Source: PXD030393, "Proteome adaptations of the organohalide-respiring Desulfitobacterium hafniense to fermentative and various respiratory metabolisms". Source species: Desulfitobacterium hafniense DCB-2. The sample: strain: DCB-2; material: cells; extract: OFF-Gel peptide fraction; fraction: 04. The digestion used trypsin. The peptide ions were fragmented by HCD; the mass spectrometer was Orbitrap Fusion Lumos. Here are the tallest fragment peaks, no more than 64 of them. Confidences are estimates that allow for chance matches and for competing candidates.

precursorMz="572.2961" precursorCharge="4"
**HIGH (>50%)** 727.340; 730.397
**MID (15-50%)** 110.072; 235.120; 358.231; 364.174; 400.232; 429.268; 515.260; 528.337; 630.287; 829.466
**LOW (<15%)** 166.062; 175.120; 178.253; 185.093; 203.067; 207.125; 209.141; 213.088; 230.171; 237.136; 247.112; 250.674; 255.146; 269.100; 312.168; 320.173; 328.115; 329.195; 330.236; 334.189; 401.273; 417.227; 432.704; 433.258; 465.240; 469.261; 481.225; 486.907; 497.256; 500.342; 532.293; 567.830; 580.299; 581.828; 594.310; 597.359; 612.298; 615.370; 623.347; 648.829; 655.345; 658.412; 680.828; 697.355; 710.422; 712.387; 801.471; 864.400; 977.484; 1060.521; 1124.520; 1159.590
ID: (tmt)-QAVSDVPHVM(ox)IHPDDAGPR
Match probability: 0.99
Other possibilities: none in contention
Molecular formula: C95[13C]4H157N28[15N]O31S
Calculated monoisotopic mass: 2285.1426 Da
Matched intensity: 91%
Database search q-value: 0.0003
Order taken from the database: G17-P18
Ions assigned:
b5 730.40
y7 727.34
y4 400.23
b2 429.27
imm(H) 110.07
int. PH 235.12
b6 829.47
y6 630.29
y5 515.26
b1 358.23
b3 528.34
y7 2+ 364.17
y10-CH4SO 1060.52
y8 864.40
b8 2+ 532.29
tag ion 230.17
int. VPH 334.19
int. HV-CO 209.14
int. PH-CO 207.13
b4 615.37
y11-CH4SO 1159.59
b10 2+ 655.35
int. HV 237.14
y9 977.48
y1 175.12
y2-NH3 255.15
int. PDD 328.12
y11-CH4SO 2+ 580.30
y3 329.20
int. PHVM(ox) 481.23
b9 2+ 581.83
y11 2+ 612.30
y3-NH3 312.17
y12-CH4SO 2+ 648.83
b5-H2O 712.39
a1 330.24
y12 2+ 680.83
a6 801.47
int. PD 213.09
a2 401.27
y8 2+ 432.70
int. PHVM(ox)I 594.31
int. PD-CO 185.09
y10 1124.52
int. HVM(ox)I 497.26
int. VM(ox) 247.11
int. VPHV 433.26
a3 500.34
b4-H2O 597.36
int. SD 203.07